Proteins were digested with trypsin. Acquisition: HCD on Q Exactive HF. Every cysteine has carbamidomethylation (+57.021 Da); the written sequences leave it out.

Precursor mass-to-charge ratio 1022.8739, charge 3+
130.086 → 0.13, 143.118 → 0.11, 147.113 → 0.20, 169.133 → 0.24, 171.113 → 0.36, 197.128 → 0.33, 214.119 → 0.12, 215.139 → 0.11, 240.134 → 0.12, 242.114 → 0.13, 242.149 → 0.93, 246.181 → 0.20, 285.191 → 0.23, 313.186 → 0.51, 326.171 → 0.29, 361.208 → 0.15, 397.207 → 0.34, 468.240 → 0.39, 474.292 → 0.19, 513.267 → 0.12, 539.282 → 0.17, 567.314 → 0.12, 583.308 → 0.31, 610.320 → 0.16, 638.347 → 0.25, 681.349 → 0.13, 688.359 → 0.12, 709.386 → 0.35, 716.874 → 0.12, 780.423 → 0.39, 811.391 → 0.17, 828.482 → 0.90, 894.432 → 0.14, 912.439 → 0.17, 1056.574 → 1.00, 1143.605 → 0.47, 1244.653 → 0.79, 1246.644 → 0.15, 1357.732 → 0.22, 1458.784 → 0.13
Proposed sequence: VAAAPVEAAPAATATTGGTTITSPMPGSILDVK - 99%
Modified residues: none; Formula: C133H224N34O46S; Error: +1.4 ppm; Share of listed intensity explained: 84%; Backbone bonds with an ion: 16 of 32; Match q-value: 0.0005
Peak labels:
y1-NH3 130.086
a2 143.118
y1 147.113
int PV-CO 169.133
b2 171.113
int PV 197.128
int AAA 214.119
int TI 215.139
int AAP 240.134
int PGS 242.114
b3 242.149
y2 246.181
a4 285.191
b4 313.186
int PVE 326.171
y3 361.208
int APVE 397.207
y4 474.292
int PAATAT 513.267
int PGSILD 583.308
b7 638.347
b8 709.386
b9 780.423
y8 828.482
y10 1056.574
y11 1143.605
y12 1244.653
y13 1357.732
y14 1458.784